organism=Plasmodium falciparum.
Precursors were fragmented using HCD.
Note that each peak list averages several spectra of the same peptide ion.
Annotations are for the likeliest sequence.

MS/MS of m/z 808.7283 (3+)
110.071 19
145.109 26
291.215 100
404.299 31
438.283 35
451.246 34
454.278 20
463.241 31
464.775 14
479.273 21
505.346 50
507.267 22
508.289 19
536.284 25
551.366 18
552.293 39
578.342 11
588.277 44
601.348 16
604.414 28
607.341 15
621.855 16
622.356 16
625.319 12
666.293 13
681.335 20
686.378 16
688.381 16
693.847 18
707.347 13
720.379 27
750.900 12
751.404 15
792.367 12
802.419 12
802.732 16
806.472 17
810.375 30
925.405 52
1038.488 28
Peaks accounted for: [(291.215, "y1 +K(itraq4)"), (451.246, "y2 +C(cam)"), (552.293, "y3 +T"), (681.335, "y4 +E"), (810.375, "y5 +E"), (925.405, "y6 +D"), (1038.488, "y7 +L"), (588.277, "y8 2+ +H"), (507.267, "b3 +(itraq4)-NTF"), (720.379, "b5 +VN"), (693.847, "b11 2+"), (792.367, "y5-H2O"), (479.273, "a3"), (110.071, "imm. H"), (145.109, "whole tag")]
Top hit: (itraq4)-NTFVNTNTNVHLDEETC(cam)K(itraq4)
Confidence: 99%
Modified residues: an iTRAQ 4-plex tag on the N-terminus, carbamidomethylation on C17 and an iTRAQ 4-plex tag on K18 | Calculated mass: 2423.1631 Da | Explained intensity: 50%